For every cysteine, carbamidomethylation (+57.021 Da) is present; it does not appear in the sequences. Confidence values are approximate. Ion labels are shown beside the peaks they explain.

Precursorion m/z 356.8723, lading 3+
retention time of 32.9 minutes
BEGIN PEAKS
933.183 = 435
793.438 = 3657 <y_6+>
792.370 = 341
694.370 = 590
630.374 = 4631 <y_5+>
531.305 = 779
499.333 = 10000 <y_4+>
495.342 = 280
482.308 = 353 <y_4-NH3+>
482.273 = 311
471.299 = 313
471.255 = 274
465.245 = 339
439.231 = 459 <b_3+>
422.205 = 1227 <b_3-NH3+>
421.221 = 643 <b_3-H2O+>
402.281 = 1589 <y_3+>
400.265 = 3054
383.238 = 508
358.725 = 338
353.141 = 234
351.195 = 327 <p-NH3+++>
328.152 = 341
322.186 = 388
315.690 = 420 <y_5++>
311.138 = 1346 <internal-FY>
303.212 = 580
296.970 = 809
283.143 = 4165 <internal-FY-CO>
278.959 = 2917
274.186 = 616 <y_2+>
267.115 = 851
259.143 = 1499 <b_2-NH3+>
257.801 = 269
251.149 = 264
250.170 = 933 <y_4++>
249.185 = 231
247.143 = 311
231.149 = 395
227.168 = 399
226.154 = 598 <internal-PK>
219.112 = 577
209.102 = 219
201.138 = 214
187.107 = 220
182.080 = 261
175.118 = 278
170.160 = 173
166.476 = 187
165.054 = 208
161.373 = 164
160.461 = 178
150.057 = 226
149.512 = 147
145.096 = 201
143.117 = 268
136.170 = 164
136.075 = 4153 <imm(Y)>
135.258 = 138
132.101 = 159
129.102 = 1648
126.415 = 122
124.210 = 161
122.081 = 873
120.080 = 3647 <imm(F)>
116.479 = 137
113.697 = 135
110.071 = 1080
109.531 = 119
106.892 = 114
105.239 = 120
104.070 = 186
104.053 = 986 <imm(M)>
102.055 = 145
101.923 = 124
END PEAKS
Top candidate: KFYMPKRV, 99%
Modified residues: none
Molecular formula: C51H81N13O10S
Precursor error: +0.1 ppm
Share of listed intensity explained: 63%
Backbone bonds with an ion: 5 of 7
From protein: Large ribosomal subunit protein uL16m (MRPL16, Q9NX20)
Location: 244-251
Observed mass: 1067.595 Da
Residues the ladder does not order: K1-F2, R7-V8

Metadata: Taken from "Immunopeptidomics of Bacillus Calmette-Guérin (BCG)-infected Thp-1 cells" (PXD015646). Sample details: organism: Homo sapiens infected with Mycobacterium bovis BCG; strain: THP-1; material: macrophage-like cells (PMA-differentiated); treatment: infection with BCG-GFP; extract: HLA class I-bound peptides (W6/32 immunoprecipitation); fraction: pooled odd HPLC fractions. Protease digestion: not performed. Note that the instrument was Orbitrap Fusion Lumos.